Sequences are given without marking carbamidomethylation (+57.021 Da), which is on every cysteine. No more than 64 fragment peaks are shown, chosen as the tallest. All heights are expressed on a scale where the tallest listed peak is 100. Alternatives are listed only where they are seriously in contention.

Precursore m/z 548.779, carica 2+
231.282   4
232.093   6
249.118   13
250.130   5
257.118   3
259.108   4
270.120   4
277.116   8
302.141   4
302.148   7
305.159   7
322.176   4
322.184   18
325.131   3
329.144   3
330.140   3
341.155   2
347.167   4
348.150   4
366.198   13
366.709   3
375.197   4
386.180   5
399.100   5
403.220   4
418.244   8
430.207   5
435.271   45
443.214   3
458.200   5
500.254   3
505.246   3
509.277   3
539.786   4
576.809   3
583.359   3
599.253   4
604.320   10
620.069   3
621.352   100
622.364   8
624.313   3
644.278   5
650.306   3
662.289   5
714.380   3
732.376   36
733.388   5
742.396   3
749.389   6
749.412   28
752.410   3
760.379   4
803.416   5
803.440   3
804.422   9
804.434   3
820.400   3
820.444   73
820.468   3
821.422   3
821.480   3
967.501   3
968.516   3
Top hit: EFAQWLFR [99%]
Modified residues: none | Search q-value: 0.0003 | Precursor neutral mass: 1095.543 Da | Order not shown by the fragments: F7-R8
Assignments:
231.282   4 = unassigned
232.093   6 = unassigned
249.118   13 = a2
250.130   5 = unassigned
257.118   3 = unassigned
259.108   4 = b2-H2O
270.120   4 = unassigned
277.116   8 = b2
302.141   4 = unassigned
302.148   7 = unassigned
305.159   7 = y2-NH3
322.176   4 = unassigned
322.184   18 = y2
325.131   3 = unassigned
329.144   3 = unassigned
330.140   3 = b3-H2O
341.155   2 = unassigned
347.167   4 = int. FAQ
348.150   4 = b3
366.198   13 = unassigned
366.709   3 = unassigned
375.197   4 = unassigned
386.180   5 = int. AQW
399.100   5 = unassigned
403.220   4 = unassigned
418.244   8 = y3-NH3
430.207   5 = unassigned
435.271   45 = y3
443.214   3 = unassigned
458.200   5 = b4-H2O
500.254   3 = unassigned
505.246   3 = unassigned
509.277   3 = unassigned
539.786   4 = p-H2O^2+
576.809   3 = unassigned
583.359   3 = unassigned
599.253   4 = unassigned
604.320   10 = y4-NH3
620.069   3 = unassigned
621.352   100 = y4
622.364   8 = unassigned
624.313   3 = unassigned
644.278   5 = b5-H2O
650.306   3 = unassigned
662.289   5 = b5
714.380   3 = unassigned
732.376   36 = y5-NH3
733.388   5 = unassigned
742.396   3 = unassigned
749.389   6 = unassigned
749.412   28 = y5
752.410   3 = unassigned
760.379   4 = unassigned
803.416   5 = y6-NH3
803.440   3 = unassigned
804.422   9 = unassigned
804.434   3 = unassigned
820.400   3 = unassigned
820.444   73 = y6
820.468   3 = unassigned
821.422   3 = unassigned
821.480   3 = unassigned
967.501   3 = y7
968.516   3 = unassigned

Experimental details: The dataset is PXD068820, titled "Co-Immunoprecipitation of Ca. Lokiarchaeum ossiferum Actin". Species of origin: Candidatus Lokiarchaeum ossiferum. Sample conditions: material: formaldehyde-crosslinked cell lysate; treatment: anti-Lokiactin antibody pull-down; extract: immunoprecipitation, on-bead digest. Digestion protease: trypsin. What were the spectra measured on? timsTOF HT.